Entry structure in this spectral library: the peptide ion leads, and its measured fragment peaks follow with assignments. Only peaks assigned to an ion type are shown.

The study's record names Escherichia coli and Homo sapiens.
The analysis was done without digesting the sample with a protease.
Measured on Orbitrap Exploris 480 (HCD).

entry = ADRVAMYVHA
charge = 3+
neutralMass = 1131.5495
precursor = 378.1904
MZ | abundance | Ion
110.0713 | 67 | immonium H
136.0758 | 100 | immonium Y
209.1040 | 12 | y2-H2O
227.1140 | 87 | y2
326.1834 | 21 | y3
343.1719 | 20 | b3
400.1969 | 14 | internal-YVH
442.2400 | 23 | b4
485.2821 | 17 | a5
489.2465 | 28 | y4
513.2780 | 54 | b5
531.2618 | 14 | y9++
620.2789 | 11 | y5
644.3151 | 12 | b6
How sure: 0.99